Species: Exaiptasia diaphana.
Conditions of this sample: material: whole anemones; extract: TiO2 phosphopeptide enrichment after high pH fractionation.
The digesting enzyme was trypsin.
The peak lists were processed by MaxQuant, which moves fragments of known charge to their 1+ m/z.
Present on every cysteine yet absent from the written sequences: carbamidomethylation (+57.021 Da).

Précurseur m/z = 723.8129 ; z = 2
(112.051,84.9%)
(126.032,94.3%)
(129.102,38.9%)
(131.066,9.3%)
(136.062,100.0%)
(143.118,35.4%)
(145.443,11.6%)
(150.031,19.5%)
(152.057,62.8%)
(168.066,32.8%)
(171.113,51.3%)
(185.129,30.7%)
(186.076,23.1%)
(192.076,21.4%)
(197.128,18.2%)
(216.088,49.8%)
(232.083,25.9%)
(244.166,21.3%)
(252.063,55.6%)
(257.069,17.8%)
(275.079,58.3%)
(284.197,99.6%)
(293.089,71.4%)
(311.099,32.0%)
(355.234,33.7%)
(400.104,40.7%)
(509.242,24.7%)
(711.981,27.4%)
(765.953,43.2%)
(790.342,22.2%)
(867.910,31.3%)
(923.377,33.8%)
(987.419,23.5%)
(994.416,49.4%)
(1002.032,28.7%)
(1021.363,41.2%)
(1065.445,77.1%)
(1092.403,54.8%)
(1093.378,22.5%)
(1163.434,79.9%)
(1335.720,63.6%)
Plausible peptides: {"GILAADES[Phospho]TGTM[Oxidation]GK": "more likely than not", "GILAADEST[Phospho]GTM[Oxidation]GK": "less likely"}
Same sequence; the site is what is uncertain.
Source protein: Fructose-bisphosphate aldolase (A0A913WT73)
Location: 26-39
Protein's organism: Exaiptasia diaphana
Neutral mass: 1445.611 Da
Peak assignments under the best match:
(112.051,84.9%) [?]
(126.032,94.3%) [?]
(129.102,38.9%) [y1-H2O]
(131.066,9.3%) [?]
(136.062,100.0%) [?]
(143.118,35.4%) [a2]
(145.443,11.6%) [?]
(150.031,19.5%) [?]
(152.057,62.8%) [?]
(168.066,32.8%) [?]
(171.113,51.3%) [b2]
(185.129,30.7%) [?]
(186.076,23.1%) [?]
(192.076,21.4%) [?]
(197.128,18.2%) [?]
(216.088,49.8%) [?]
(232.083,25.9%) [?]
(244.166,21.3%) [?]
(252.063,55.6%) [?]
(257.069,17.8%) [?]
(275.079,58.3%) [?]
(284.197,99.6%) [b3]
(293.089,71.4%) [?]
(311.099,32.0%) [?]
(355.234,33.7%) [b4]
(400.104,40.7%) [?]
(509.242,24.7%) [y5]
(711.981,27.4%) [?]
(765.953,43.2%) [?]
(790.342,22.2%) [?]
(867.910,31.3%) [?]
(923.377,33.8%) [y9-H3PO4]
(987.419,23.5%) [?]
(994.416,49.4%) [y10-H3PO4]
(1002.032,28.7%) [?]
(1021.363,41.2%) [y9]
(1065.445,77.1%) [y11-H3PO4]
(1092.403,54.8%) [y10]
(1093.378,22.5%) [?]
(1163.434,79.9%) [y11]
(1335.720,63.6%) [?]